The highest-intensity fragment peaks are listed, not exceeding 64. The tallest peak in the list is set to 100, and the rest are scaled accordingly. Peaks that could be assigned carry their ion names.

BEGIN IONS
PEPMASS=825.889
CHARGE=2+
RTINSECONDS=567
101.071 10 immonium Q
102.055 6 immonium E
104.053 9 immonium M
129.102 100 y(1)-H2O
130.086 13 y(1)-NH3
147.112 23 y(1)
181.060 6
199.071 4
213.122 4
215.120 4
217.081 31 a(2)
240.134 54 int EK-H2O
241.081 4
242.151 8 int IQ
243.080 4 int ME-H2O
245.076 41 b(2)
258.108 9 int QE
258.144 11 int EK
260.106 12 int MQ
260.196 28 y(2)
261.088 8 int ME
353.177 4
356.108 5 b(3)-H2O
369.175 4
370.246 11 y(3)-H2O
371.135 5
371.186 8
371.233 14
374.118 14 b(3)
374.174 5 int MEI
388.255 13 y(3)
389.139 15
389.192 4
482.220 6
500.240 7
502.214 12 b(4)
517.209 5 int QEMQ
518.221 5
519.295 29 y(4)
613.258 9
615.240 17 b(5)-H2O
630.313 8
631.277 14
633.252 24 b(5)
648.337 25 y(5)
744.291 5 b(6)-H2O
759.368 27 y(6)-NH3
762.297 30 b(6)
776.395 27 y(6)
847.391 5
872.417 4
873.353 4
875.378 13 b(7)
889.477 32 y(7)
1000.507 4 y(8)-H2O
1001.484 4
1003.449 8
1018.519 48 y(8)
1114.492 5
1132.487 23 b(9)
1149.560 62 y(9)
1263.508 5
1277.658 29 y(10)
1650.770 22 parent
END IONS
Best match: DEEKMEIQEMQLK
Est. probability: 75%
Competing matches: DEEKMELQEMQLK, 20%

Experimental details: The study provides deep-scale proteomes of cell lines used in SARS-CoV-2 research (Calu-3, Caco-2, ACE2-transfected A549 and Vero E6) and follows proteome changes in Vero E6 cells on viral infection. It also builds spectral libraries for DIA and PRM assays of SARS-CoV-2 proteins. Enzyme: trypsin. Spectra from Orbitrap Fusion Lumos.